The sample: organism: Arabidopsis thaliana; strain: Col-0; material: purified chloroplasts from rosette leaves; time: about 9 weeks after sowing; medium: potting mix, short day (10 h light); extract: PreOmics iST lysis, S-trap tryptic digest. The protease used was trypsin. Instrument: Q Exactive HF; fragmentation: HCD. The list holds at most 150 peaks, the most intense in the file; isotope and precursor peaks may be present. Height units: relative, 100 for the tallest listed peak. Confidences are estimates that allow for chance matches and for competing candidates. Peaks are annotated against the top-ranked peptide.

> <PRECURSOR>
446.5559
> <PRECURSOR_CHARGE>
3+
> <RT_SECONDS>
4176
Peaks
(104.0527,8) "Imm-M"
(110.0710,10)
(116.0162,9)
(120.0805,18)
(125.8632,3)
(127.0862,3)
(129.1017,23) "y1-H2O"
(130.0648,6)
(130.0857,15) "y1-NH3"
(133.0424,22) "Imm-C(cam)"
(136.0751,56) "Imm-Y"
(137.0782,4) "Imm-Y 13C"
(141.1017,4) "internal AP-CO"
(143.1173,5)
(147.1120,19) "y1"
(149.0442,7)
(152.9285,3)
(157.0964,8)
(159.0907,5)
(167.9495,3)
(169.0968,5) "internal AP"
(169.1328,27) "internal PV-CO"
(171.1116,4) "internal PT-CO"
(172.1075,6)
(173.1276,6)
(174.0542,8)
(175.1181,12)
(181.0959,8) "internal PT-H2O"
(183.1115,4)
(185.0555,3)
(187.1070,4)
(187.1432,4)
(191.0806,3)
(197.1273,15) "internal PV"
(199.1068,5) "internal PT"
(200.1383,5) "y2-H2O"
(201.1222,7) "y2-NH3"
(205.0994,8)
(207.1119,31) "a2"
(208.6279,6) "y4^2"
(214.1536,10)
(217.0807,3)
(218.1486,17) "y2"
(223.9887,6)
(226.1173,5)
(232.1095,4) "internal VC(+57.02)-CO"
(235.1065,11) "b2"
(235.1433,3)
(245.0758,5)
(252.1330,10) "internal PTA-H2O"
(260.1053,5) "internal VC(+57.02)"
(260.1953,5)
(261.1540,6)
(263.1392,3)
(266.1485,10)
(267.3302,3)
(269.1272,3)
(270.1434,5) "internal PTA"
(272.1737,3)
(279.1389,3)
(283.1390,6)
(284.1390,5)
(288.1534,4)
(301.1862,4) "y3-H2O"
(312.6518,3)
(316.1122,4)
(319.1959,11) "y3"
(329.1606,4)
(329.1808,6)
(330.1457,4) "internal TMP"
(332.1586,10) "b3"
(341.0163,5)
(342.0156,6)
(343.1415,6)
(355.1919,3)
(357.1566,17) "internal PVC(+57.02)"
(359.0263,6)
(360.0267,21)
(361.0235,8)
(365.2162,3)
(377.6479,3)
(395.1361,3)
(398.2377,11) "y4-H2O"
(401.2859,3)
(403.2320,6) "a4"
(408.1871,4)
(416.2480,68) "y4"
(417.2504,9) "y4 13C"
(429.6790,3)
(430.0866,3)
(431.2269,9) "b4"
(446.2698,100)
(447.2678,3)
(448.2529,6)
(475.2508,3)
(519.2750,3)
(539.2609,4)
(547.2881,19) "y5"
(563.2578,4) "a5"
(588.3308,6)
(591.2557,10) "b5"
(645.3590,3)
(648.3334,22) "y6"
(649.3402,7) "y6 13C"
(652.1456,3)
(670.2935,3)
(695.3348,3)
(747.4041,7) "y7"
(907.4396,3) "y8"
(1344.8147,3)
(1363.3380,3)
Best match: YAPVC(+57.02)VTMPTAK 99%
Mods: carbamidomethylation on C5
Chemical formula: C59H96N14O17S2
Calculated mass: 1336.6519 Da
From protein: Photosystem II 5 kDa protein, chloroplastic (AXX17_At1g45600, A0A178WMH6)
Location: 91-102